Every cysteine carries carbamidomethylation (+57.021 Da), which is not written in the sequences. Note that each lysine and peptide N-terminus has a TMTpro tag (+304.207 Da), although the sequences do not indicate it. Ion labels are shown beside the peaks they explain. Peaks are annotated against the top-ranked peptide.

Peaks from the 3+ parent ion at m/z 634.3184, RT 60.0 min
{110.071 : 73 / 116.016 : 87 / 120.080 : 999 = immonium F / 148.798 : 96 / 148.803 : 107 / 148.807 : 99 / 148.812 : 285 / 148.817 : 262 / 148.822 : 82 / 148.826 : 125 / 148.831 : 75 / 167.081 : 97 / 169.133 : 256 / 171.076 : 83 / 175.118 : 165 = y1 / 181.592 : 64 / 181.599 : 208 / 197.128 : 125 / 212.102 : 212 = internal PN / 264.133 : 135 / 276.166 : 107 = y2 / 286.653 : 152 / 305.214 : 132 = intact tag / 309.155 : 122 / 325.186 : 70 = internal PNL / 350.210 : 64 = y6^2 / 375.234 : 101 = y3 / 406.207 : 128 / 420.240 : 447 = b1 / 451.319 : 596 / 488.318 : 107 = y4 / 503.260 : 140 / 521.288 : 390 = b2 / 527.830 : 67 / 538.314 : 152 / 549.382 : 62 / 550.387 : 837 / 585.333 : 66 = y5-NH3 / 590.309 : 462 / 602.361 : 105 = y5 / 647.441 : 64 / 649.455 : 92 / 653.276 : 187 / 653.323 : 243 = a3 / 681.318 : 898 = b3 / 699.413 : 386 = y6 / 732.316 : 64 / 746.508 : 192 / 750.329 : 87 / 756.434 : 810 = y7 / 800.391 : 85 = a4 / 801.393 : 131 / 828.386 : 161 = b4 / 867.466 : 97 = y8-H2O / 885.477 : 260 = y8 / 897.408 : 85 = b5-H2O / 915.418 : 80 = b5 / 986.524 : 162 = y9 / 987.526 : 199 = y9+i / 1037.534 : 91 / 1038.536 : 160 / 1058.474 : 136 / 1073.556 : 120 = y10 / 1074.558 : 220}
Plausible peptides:
1. DTCFSTEGPNLVTR (almost certain)
PTMs: only the fixed ones; Calculated monoisotopic mass: 1899.9321 Da; Mass error: +0.7 ppm; Bonds covered: 13 of 13; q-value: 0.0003; Protein: Albumin (Alb, P07724); Precursor neutral mass: 1899.933 Da; Stretches of unproven order: none

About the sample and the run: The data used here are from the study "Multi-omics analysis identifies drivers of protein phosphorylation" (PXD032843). Sample organism: Mus musculus. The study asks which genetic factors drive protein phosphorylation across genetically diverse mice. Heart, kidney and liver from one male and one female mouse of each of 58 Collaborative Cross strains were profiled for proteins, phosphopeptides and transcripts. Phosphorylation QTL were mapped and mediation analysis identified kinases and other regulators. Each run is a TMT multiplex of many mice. Cleaved with trypsin. The peptide ions were fragmented by HCD.